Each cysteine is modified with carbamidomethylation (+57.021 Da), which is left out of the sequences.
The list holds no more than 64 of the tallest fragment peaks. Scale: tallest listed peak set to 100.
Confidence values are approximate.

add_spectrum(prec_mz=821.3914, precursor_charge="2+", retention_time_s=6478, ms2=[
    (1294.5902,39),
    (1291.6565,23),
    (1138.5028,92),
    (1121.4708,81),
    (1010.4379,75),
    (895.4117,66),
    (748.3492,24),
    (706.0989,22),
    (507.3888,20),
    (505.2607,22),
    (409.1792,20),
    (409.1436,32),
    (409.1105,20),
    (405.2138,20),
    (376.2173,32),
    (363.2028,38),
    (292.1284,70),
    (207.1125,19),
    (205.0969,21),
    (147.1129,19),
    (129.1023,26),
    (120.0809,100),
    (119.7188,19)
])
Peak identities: 147.1129 -> y1+ +K; 376.2173 -> y3+ +TQ; 505.2607 -> y4+ +E; 748.3492 -> y6+ +NE; 895.4117 -> y7+ +F; 1010.4379 -> y8+ +D; 1138.5028 -> y9+ +Q; 1294.5902 -> y11+ +GV; 405.2138 -> b4+; 129.1023 -> y1-H2O+; 1121.4708 -> y9-NH3+; 205.0969 -> FG internal; 292.1284 -> SFG internal; 120.0809 -> imm(F)
Sequences that fit:
1. ISFGVQDFNEETQK, probability 0.99
PTMs: none
Calculated mass: 1640.7682 Da
Mass error: +0.0 ppm
Matched intensity: 76%
Bonds covered: 9 of 13
Protein: Coproporphyrinogen-III oxidase (hemN, B9L8M4)
Residues: 164-177
Precursor neutral mass: 1640.768 Da
Residues whose order the peaks leave open: I1-F3, N9-E10, T12-Q13

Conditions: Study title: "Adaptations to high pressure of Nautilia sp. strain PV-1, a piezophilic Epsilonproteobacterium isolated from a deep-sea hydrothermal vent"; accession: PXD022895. Source species: Nautilia sp. PV-1. Cells lysed in Laemmli buffer with sonication and urea, SDS-PAGE gel bands trypsin-digested, peptides desalted on a precolumn and separated on a 75 µm nano column; label-free spectral counting on Q Exactive HF with nanoelectrospray. The sample: strain: PV-1; material: cells; genome: NZ_CP026530. Peptides were produced with trypsin as the protease. The peptides were measured on Q Exactive HF.